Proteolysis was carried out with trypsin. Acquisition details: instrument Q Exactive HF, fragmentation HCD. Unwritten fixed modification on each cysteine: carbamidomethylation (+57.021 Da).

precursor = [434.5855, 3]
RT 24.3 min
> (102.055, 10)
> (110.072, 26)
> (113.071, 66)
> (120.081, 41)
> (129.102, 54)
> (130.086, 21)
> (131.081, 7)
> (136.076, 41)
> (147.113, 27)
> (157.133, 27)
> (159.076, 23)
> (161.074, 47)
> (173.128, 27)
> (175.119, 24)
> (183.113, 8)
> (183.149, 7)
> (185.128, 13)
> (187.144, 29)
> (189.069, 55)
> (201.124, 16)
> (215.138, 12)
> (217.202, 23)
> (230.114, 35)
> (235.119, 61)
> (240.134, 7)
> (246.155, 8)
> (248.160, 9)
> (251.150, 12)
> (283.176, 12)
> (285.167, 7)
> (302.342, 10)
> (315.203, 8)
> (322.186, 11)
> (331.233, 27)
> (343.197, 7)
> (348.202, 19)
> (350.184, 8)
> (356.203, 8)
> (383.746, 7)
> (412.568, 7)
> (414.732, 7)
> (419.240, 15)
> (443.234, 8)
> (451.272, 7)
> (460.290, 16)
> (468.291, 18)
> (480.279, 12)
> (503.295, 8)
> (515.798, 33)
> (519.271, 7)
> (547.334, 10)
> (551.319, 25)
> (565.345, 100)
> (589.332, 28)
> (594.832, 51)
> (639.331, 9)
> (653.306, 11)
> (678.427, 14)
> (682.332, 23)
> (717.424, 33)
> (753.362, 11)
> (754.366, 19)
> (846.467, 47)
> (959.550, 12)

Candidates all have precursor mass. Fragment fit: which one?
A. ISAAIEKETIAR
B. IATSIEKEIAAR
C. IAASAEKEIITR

The answer is ISAAIEKETIAR, option A. b and y ions that find a matching peak: 13 for A, 4 for B and 6 for C.

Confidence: 99%
Identified fragments:
m/z 102.055: imm. E
m/z 173.128: a2
m/z 175.119: y1
m/z 183.113: b2-H2O
m/z 201.124: b2
m/z 230.114: internal SAA
m/z 246.155: y2
m/z 315.203: a4
m/z 343.197: b4
m/z 414.732: y7-H2O++
m/z 460.290: y4
m/z 480.279: y8++
m/z 515.798: y9++
m/z 551.319: y10++
m/z 589.332: y5
m/z 594.832: y11++
m/z 717.424: y6
m/z 846.467: y7
m/z 959.550: y8